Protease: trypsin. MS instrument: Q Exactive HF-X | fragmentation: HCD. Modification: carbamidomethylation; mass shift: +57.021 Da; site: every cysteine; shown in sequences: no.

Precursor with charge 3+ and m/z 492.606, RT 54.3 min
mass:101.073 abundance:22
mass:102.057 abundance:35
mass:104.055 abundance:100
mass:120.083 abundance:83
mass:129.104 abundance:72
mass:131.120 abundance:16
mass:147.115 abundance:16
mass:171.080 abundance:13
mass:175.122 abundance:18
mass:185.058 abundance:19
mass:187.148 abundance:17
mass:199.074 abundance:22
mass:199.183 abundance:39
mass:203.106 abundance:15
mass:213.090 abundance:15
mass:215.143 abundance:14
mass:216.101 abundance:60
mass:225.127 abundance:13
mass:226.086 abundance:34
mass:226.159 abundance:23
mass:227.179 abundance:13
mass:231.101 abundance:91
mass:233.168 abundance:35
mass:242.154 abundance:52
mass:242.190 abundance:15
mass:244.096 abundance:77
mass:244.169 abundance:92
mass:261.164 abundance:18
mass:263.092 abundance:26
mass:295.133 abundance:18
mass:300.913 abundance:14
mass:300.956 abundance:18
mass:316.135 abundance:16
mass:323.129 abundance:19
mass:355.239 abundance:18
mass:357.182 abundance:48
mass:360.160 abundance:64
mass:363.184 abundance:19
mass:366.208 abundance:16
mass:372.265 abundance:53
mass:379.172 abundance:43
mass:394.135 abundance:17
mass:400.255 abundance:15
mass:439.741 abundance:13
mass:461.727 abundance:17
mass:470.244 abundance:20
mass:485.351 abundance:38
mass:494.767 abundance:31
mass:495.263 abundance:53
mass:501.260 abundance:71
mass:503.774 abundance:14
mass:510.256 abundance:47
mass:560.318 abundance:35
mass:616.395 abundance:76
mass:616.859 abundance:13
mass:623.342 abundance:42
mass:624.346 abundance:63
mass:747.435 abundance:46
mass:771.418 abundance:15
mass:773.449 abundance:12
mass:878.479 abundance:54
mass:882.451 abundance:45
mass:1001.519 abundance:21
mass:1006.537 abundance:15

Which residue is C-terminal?
Lysine (K).

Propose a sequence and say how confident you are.
1. NEILQMMMIKPK | confident

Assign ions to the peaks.
147.115: y1+, 244.169: y2+, 372.265: y3+, 485.351: y4+, 616.395: y5+, 747.435: y6+, 878.479: y7+, 439.741: y7++, 1006.537: y8+, 503.774: y8++, 560.318: y9++, 616.859: y10++, 244.096: b2+, 357.182: b3+, 129.104: y1-H2O+, 226.159: y2-H2O+, 355.239: y3-NH3+, 495.263: y8-NH3++, 226.086: b2-H2O+, 216.101: a2+, 394.135: MMM internal, 101.073: imm. Q, 102.057: imm. E, 104.055: imm. M

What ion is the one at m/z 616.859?
m/z 616.859 corresponds to y10++, i.e. the last 10 residues (ILQMMMIKPK), charge 2+.

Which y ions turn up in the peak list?
y1, y2, y3, y4, y5, y6, y7, y8, y9 and y10.

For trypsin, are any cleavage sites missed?
None.